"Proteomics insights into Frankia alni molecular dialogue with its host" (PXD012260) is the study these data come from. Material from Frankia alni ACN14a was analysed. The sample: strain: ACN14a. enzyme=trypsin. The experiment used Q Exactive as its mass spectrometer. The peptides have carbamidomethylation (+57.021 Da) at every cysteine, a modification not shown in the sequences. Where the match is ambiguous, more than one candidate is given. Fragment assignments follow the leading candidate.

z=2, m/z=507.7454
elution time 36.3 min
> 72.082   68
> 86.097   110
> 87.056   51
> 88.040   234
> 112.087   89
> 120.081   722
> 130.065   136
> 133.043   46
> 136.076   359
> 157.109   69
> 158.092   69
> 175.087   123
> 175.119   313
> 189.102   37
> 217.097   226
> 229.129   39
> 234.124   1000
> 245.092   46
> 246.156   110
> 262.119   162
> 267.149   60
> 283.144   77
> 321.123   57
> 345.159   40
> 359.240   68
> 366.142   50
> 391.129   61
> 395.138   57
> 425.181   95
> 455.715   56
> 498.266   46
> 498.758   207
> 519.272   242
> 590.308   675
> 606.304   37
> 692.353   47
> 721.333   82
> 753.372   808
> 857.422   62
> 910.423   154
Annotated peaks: 234.124 a2 | 753.372 y6 | 120.081 Imm-F | 590.308 y5 | 136.076 Imm-Y | 175.119 y1 | 519.272 y4 | 262.119 b2 | 86.097 Imm-L/I | 246.156 y2 | 425.181 b3 | 112.087 Imm-R-NH3 | 157.109 y1-H2O | 158.092 y1-NH3 | 359.240 y3 | 395.138 internal YAC | 87.056 a1 | 245.092 b2-NH3 | 133.043 Imm-C(cam) | 345.159 internal ACI | 229.129 y2-NH3
Shortlist:
1. NFYACIAR 0.99
Calculated monoisotopic mass: 1013.4753 Da; Error: +0.9 ppm; Share of listed intensity explained: 74%; Bond coverage: 6 of 7; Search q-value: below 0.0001